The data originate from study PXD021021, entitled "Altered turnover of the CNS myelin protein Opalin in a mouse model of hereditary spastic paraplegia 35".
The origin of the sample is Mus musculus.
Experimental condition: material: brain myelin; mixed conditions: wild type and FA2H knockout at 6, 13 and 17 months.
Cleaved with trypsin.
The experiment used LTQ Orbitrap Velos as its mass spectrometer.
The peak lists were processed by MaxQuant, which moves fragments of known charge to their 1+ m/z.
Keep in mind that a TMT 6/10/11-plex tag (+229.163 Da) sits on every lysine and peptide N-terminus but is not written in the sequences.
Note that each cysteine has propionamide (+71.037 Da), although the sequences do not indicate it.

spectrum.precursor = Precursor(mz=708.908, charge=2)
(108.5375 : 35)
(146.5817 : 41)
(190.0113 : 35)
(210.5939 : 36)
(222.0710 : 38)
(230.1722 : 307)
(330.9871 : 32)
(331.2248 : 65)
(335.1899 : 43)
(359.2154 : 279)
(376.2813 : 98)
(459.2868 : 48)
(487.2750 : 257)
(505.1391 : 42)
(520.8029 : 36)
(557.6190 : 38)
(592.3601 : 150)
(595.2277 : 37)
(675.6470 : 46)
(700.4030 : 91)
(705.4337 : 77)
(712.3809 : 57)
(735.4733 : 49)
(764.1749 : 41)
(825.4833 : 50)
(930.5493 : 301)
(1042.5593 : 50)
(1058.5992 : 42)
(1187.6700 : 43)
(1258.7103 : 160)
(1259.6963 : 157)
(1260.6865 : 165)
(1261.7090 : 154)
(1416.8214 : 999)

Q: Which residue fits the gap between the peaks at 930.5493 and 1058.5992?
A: gap=128.0499; residue=glutamine (Q); residue mass=128.0586

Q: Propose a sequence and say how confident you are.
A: EQPQLSEK, almost certain

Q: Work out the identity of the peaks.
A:
230.17,intact tag
331.22,a1
359.22,b1
376.28,y1
459.29,a2
487.28,b2
520.80,y7-H2O^2
592.36,y3
700.40,precursor-NH3^2
705.43,y4
712.38,b4
825.48,b5
930.55,y6
1058.60,y7
1416.82,precursor